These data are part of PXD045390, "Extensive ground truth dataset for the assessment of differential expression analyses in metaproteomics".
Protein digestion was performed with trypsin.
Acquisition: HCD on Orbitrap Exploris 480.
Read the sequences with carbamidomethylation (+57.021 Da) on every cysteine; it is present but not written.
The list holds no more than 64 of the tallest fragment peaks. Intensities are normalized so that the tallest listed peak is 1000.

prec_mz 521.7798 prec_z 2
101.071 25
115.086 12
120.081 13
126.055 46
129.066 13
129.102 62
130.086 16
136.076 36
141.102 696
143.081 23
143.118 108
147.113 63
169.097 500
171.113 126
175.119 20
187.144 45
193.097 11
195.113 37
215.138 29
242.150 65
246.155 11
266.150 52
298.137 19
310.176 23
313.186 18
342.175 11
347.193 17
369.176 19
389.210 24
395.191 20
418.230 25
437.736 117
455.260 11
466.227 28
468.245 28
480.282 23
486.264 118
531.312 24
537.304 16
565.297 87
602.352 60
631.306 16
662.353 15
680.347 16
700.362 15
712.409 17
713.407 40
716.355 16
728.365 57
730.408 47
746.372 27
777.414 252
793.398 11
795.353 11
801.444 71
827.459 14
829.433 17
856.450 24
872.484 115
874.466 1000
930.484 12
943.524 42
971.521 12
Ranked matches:
1. APPPAEAVYK - 99%
Mods: none; Calculated monoisotopic mass: 1041.5495 Da; Error: -4.3 ppm; Bonds covered: 6 of 9; Residues whose order the peaks leave open: P4-E6, A7-V8
Marked peaks:
101.071 25 [unknown]
115.086 12 [unknown]
120.081 13 [unknown]
126.055 46 [unknown]
129.066 13 [unknown]
129.102 62 [y1-H2O+]
130.086 16 [y1-NH3+]
136.076 36 [imm. Y]
141.102 696 [a2+]
143.081 23 [unknown]
143.118 108 [int(AV-CO)]
147.113 63 [y1+]
169.097 500 [b2+]
171.113 126 [int(AV)]
175.119 20 [unknown]
187.144 45 [unknown]
193.097 11 [unknown]
195.113 37 [int(PP)]
215.138 29 [unknown]
242.150 65 [unknown]
246.155 11 [unknown]
266.150 52 [b3+]
298.137 19 [int(PAE)]
310.176 23 [y2+]
313.186 18 [unknown]
342.175 11 [unknown]
347.193 17 [unknown]
369.176 19 [int(PAEA)]
389.210 24 [y7++]
395.191 20 [int(PPAE)]
418.230 25 [unknown]
437.736 117 [y8++]
455.260 11 [unknown]
466.227 28 [int(PPAEA)]
468.245 28 [int(PAEAV)]
480.282 23 [y4+]
486.264 118 [y9++]
531.312 24 [unknown]
537.304 16 [unknown]
565.297 87 [int(PPAEAV)]
602.352 60 [unknown]
631.306 16 [int(PAEAVY)]
662.353 15 [y6-H2O+]
680.347 16 [unknown]
700.362 15 [unknown]
712.409 17 [unknown]
713.407 40 [unknown]
716.355 16 [unknown]
728.365 57 [unknown]
730.408 47 [unknown]
746.372 27 [unknown]
777.414 252 [y7+]
793.398 11 [unknown]
795.353 11 [unknown]
801.444 71 [unknown]
827.459 14 [unknown]
829.433 17 [unknown]
856.450 24 [y8-H2O+]
872.484 115 [unknown]
874.466 1000 [y8+]
930.484 12 [unknown]
943.524 42 [unknown]
971.521 12 [y9+]